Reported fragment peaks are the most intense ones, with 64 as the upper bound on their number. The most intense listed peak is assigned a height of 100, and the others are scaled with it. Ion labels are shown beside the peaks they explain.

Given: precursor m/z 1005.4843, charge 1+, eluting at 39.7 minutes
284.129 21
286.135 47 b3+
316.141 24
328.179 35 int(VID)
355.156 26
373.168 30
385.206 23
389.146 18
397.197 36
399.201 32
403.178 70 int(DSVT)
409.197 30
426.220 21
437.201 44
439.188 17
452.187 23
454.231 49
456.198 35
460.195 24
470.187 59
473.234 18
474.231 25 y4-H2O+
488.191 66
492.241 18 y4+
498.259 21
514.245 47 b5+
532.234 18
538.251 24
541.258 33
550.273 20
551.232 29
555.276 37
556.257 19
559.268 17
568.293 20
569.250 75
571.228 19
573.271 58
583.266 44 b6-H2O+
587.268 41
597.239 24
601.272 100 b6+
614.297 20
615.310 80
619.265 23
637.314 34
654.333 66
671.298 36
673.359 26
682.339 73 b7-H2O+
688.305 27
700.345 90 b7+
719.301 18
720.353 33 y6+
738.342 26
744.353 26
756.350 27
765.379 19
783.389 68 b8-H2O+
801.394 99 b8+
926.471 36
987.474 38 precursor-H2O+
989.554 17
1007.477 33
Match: GEVIDSVTW (almost certain)
Formula: C45H68N10O16 | Calculated monoisotopic mass: 1004.4815 Da | Explained intensity: 33% | From protein: Heparanase (HPSE, Q9Y251) | Position in protein: 287-295 | Species: Homo sapiens | Residues whose order the peaks leave open: G1-V3, I4-D5

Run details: Sample organism: Homo sapiens. The study maps the HLA class I immunopeptidome of mesothelioma to find candidate vaccine antigens such as cancer-testis antigens, endogenous retrovirus peptides and modified peptides. This deposit holds four pleural effusion cell samples, one per patient with epithelioid mesothelioma, each analysed once; there is no control group. Protease digestion: not performed. Note that the instrument was Bruker Daltonics timsTOF series.